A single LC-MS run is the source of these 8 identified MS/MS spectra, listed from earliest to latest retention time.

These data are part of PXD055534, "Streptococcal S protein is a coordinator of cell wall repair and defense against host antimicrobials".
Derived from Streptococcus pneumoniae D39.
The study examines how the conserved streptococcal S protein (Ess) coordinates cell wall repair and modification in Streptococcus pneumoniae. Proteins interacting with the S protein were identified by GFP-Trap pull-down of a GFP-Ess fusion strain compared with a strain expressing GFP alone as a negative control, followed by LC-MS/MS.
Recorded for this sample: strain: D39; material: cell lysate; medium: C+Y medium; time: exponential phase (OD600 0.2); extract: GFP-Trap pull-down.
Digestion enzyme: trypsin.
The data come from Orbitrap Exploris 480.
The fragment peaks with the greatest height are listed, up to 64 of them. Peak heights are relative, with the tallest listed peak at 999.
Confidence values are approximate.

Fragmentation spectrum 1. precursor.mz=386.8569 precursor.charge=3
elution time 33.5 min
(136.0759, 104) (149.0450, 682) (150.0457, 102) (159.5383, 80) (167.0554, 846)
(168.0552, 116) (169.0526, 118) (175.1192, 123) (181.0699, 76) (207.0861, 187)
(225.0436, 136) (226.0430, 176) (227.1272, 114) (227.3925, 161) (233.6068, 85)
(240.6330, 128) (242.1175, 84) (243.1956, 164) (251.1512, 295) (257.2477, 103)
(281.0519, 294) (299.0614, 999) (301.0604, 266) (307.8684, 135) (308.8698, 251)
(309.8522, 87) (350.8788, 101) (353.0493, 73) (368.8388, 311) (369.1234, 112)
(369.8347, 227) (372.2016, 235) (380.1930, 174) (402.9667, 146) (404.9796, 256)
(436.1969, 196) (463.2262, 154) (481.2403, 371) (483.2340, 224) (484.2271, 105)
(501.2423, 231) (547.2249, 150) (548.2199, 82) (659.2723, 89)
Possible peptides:
- LHETLENM[+15.9949]R, secure
Assignments: 481.2403 [b4], 251.1512 [b2], 372.2016 [y3-CH4SO], 501.2423 [y4-CH4SO], 436.1969 [y3], 380.1930 [b3], 463.2262 [b4-H2O], 547.2249 [y4-H2O], 175.1192 [y1]

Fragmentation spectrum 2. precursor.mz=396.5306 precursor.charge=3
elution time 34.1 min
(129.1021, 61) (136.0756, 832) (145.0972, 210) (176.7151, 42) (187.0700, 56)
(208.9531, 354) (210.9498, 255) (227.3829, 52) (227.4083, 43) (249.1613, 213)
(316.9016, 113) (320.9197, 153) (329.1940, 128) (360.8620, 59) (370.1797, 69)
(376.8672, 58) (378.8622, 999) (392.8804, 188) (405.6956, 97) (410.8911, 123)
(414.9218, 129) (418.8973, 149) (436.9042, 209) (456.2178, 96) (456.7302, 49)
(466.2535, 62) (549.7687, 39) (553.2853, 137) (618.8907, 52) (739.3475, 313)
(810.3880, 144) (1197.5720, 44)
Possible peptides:
- YLTAGESHGPR, secure
Assignments: 136.0756 [immonium Y], 739.3475 [y7], 249.1613 [a2], 810.3880 [y8], 553.2853 [y5], 329.1940 [y3], 405.6956 [y8(2+)], 456.2178 [y9(2+)], 370.1797 [y7(2+)], 466.2535 [y4]

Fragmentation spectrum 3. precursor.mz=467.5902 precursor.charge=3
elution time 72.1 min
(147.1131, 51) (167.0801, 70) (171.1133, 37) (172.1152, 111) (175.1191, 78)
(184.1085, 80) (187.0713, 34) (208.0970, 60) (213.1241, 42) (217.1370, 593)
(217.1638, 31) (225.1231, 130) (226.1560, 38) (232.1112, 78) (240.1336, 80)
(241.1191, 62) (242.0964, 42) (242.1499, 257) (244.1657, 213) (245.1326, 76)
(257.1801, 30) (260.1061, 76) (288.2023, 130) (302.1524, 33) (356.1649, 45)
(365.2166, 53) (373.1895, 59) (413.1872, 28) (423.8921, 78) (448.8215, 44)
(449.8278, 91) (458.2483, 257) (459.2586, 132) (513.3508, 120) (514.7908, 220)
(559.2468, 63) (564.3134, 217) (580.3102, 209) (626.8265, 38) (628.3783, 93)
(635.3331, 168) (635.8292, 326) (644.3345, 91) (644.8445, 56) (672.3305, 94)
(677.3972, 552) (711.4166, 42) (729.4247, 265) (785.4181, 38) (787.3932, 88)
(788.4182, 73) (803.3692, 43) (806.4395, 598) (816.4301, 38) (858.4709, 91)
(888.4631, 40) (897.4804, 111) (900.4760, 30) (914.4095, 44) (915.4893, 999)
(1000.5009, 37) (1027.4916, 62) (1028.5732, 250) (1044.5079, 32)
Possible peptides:
- IQMIGETDRLPK, secure
Assignments: 915.4893 [y8], 217.1370 [MI-CO internal], 635.8292 [y11-NH3(2+)], 729.4247 [y6], 242.1499 [b2], 458.2483 [y8(2+)], 1028.5732 [y9], 514.7908 [y9(2+)], 244.1657 [y2], 580.3102 [y10(2+)], 635.3331 [y11-H2O(2+)], 225.1231 [b2-NH3], 513.3508 [y4], 897.4804 [y8-H2O], 628.3783 [y5], 858.4709 [y7], 644.3345 [y11(2+)], 232.1112 [QM-CO internal], 245.1326 [MI internal], 260.1061 [QM internal], 1027.4916 [b9-NH3], 373.1895 [b3], 365.2166 [y6(2+)], 147.1131 [y1], 356.1649 [b3-NH3], 711.4166 [y6-H2O], 226.1560 [y2-H2O], 171.1133 [IG internal], 187.0713 [GE internal], 302.1524 [MIG internal], 1044.5079 [b9], 257.1801 [y4(2+)]

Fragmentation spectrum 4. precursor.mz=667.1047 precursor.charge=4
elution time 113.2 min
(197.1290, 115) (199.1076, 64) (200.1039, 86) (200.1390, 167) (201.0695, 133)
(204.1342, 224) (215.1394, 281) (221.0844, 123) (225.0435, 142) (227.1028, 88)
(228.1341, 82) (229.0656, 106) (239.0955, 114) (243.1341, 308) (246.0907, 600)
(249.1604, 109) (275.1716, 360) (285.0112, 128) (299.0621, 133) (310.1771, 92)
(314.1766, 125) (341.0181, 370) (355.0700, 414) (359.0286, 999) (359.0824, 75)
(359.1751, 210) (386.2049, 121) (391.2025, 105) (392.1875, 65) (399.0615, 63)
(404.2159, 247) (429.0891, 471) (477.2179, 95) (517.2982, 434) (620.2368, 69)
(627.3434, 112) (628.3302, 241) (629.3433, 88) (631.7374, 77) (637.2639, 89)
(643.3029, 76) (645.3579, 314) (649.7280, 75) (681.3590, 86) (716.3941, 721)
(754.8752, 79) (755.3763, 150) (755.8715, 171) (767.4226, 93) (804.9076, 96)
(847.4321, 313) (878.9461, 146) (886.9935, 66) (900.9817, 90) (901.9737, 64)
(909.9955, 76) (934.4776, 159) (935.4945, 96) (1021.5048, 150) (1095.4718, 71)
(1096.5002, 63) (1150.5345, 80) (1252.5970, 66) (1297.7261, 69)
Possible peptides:
- MNLYDVIKKPVITESSMAQLEAGK, secure
Assignments: 716.3941 [y7], 246.0907 [b2], 517.2982 [y5], 275.1716 [y3], 645.3579 [y6], 847.4321 [y8], 243.1341 [LE internal], 215.1394 [IT internal], 404.2159 [y4], 628.3302 [y6-NH3], 204.1342 [y2], 359.1751 [b3], 200.1390 [NL-CO internal], 934.4776 [y9], 1021.5048 [y10], 314.1766 [y6-H2O(2+)], 386.2049 [y4-H2O], 197.1290 [PV internal], 627.3434 [y6-H2O], 229.0656 [b2-NH3], 900.9817 [b16-H2O(2+)], 637.2639 [b5], 200.1039 [AQ internal], 228.1341 [NL internal], 1150.5345 [y11], 909.9955 [b16(2+)], 620.2368 [b5-NH3]

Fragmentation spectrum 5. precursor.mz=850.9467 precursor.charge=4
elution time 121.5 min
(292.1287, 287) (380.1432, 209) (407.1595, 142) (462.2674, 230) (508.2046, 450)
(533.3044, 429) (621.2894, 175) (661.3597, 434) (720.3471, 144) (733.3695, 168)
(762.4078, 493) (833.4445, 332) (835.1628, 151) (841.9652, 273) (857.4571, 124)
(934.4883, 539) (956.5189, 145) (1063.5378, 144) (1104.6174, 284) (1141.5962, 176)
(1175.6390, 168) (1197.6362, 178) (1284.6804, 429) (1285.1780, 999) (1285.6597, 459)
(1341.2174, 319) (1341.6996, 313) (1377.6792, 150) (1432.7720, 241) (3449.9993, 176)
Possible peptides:
- LVTDYQIGTQEEIVEHLKEAGITATQATVSR, secure
Assignments: 1285.1780 [b23(2+)+i], 934.4883 [y9], 762.4078 [y7], 508.2046 [TDYQ internal], 661.3597 [y6], 533.3044 [y5], 1284.6804 [b23(2+)], 833.4445 [b7], 1341.2174 [y25(2+)], 292.1287 [YQ internal], 1104.6174 [y11], 841.9652 [y16(2+)], 1432.7720 [y14], 462.2674 [y4], 380.1432 [TDY internal], 1141.5962 [y21(2+)], 1175.6390 [y12], 1377.6792 [b12], 720.3471 [b6], 1063.5378 [y29(3+)], 407.1595 [DYQ internal]

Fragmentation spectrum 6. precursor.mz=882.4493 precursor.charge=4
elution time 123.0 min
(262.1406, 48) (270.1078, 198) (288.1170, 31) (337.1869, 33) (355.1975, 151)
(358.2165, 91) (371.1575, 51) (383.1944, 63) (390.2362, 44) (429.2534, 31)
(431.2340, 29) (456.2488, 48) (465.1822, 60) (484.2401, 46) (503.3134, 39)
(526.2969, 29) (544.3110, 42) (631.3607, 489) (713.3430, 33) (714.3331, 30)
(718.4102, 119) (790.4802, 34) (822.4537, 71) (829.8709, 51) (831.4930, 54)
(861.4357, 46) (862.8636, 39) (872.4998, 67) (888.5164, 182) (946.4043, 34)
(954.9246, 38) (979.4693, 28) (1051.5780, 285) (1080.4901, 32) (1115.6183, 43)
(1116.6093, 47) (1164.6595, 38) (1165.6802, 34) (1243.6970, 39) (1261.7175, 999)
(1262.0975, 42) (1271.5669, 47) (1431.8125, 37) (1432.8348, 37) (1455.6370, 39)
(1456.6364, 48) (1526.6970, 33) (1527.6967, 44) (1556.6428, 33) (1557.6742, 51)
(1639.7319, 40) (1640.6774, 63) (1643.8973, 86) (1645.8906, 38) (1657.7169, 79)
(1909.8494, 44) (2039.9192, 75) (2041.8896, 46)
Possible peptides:
- IIMAFDLDDHPEVGTQTPDGIPIYGISQIKDK, probable
Assignments: 1261.7175 [y11], 631.3607 [y11(2+)], 1051.5780 [y9], 270.1078 [PDG internal], 888.5164 [y8], 718.4102 [y6], 358.2165 [b3], 1643.8973 [y15], 822.4537 [y15(2+)], 383.1944 [PEVG internal], 465.1822 [MAFD internal], 831.4930 [y7], 371.1575 [TPDG internal], 262.1406 [y2], 484.2401 [PEVGT internal], 390.2362 [y3], 544.3110 [PIYGI internal], 1243.6970 [y11-H2O], 1164.6595 [y10], 1431.8125 [y13], 429.2534 [b4], 526.2969 [y9(2+)]

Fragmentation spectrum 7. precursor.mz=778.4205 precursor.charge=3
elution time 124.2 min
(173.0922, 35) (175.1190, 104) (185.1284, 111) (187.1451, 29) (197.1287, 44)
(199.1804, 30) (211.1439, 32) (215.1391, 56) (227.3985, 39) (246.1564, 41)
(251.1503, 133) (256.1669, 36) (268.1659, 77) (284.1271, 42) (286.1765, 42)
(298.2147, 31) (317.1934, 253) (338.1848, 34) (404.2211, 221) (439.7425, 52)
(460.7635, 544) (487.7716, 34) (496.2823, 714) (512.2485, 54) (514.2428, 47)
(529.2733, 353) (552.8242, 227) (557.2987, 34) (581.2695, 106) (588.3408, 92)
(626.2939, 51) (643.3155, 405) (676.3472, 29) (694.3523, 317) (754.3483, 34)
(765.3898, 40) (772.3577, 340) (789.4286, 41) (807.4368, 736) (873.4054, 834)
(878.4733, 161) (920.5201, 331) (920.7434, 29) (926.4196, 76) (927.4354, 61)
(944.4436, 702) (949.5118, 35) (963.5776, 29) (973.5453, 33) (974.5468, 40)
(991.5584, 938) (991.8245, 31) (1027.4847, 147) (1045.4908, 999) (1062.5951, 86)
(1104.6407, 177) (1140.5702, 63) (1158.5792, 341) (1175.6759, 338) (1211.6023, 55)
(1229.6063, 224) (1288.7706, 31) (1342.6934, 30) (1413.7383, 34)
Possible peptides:
- LHSNEILIALAITATENPDAAR, secure
Assignments: 1045.4908 [y10], 991.5584 [b9], 873.4054 [y8], 807.4368 [b7], 496.2823 [b9(2+)], 944.4436 [y9], 460.7635 [b8(2+)], 643.3155 [y6], 529.2733 [y5], 1158.5792 [y11], 772.3577 [y7], 1175.6759 [b11], 920.5201 [b8], 694.3523 [b6], 317.1934 [y3], 552.8242 [b10(2+)], 1229.6063 [y12], 404.2211 [b7(2+)], 1104.6407 [b10], 1027.4847 [y10-H2O], 251.1503 [b2], 185.1284 [IA internal], 581.2695 [b5], 175.1190 [y1], 588.3408 [b11(2+)], 268.1659 [AIT-H2O internal], 1140.5702 [y11-H2O], 215.1391 [IT internal], 1211.6023 [y12-H2O], 512.2485 [y5-NH3], 626.2939 [y6-NH3], 514.2428 [y10-H2O(2+)], 197.1287 [IT-H2O internal], 286.1765 [AIT internal], 246.1564 [y2], 789.4286 [b7-H2O], 974.5468 [b9-H2O+i], 256.1669 [ALA internal], 173.0922 [TA internal], 338.1848 [b3], 487.7716 [b9-NH3(2+)], 1413.7383 [y14], 754.3483 [y7-H2O], 973.5453 [b9-H2O], 1288.7706 [b12], 298.2147 [LIA internal], 1342.6934 [y13], 187.1451 [IT-CO internal], 676.3472 [b6-H2O]

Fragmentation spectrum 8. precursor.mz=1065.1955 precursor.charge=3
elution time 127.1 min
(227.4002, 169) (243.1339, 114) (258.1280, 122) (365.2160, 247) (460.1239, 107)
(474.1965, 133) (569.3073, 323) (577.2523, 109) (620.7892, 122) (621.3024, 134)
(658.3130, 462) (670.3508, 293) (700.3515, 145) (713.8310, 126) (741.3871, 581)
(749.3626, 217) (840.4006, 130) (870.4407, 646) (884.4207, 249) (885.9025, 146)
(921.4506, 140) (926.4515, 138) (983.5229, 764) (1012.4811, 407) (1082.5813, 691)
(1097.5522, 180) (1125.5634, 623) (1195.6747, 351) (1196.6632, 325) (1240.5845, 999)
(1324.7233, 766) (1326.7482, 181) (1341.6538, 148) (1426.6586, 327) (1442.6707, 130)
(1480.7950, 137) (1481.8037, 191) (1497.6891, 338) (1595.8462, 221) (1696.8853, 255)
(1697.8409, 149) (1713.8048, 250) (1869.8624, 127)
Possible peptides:
- VSAERDPEQIDWATDGVEIVLEATGFFAK, secure
Assignments: 1240.5845 [b11], 1324.7233 [y12], 983.5229 [y9], 1082.5813 [y10], 870.4407 [y8], 1125.5634 [b10], 741.3871 [y7], 658.3130 [b6], 1012.4811 [b9], 1195.6747 [y11], 1497.6891 [b13], 1426.6586 [b12], 569.3073 [y5], 670.3508 [y6], 1696.8853 [y16], 1713.8048 [b15], 884.4207 [b8], 365.2160 [y3], 1595.8462 [y15], 749.3626 [b13(2+)], 1481.8037 [y14+i], 1341.6538 [b25(2+)], 885.9025 [b16(2+)], 1480.7950 [y14], 474.1965 [DWAT internal], 1869.8624 [b17], 713.8310 [b12(2+)], 620.7892 [b11(2+)], 243.1339 [EI internal]